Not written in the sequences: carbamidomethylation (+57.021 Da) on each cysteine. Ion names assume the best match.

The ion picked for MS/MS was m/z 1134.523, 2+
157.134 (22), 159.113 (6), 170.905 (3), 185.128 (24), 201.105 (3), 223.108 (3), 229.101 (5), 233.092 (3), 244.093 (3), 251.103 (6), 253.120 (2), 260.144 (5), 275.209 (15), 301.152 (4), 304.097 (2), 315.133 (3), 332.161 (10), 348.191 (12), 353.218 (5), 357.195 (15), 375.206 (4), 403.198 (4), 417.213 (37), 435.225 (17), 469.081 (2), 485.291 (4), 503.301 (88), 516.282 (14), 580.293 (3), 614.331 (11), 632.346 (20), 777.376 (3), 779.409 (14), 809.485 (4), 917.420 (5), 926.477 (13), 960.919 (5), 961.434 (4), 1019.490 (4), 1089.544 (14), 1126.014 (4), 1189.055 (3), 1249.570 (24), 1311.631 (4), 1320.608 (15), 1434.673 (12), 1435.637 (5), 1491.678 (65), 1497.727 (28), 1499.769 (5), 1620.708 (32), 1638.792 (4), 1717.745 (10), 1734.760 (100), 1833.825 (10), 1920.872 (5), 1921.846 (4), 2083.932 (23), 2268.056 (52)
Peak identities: 275.209 = y2 +KK | 503.301 = y4 +PM | 632.346 = y5 +E | 779.409 = y6 +F | 926.477 = y7 +F | 1089.544 = y8 +Y | 1249.570 = y9 +C | 1320.608 = y10 +A | 1434.673 = y11 +N | 1491.678 = y12 +G | 1620.708 = y13 +E | 1734.760 = y14 +N | 1833.825 = y15 +V | 917.420 = y15++ | 1920.872 = y16 +S | 960.919 = y16++ | 2083.932 = y17 +Y | 185.128 = b2 +AI | 348.191 = b3 +Y | 435.225 = b4 +S | 777.376 = b7 +VNE | 1019.490 = b10 +GNA | 485.291 = y4-H2O | 614.331 = y5-H2O | 1717.745 = y14-NH3 | 417.213 = b4-H2O | 516.282 = b5-H2O | 157.134 = a2 | 1126.014 = precursor-NH3++ | 2268.056 = precursor | 201.105 = int. PM-CO | 223.108 = int. YS-CO | 229.101 = int. PM | 233.092 = int. YS-H2O | 244.093 = int. NE | 251.103 = int. YS | 260.144 = int. MK | 301.152 = int. SVN | 357.195 = int. PMK
Proposed sequence: AIYSVNEGNACYFFEPMKK
Match confidence: 99%
Elemental formula: C103H150N24O30S2 | Intensity explained: 87% | Bonds covered: 15 of 18 | Species: Nematostella vectensis | Precursor neutral mass: 2267.031 Da | Stretches of unproven order: A1-I2, P16-M17

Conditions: Organism of origin: Nematostella vectensis. The proteins underwent trypsin digestion. Instrument | Q Exactive. Peaks come from MaxQuant's processed lists, in which most multiply charged fragments are given as 1+.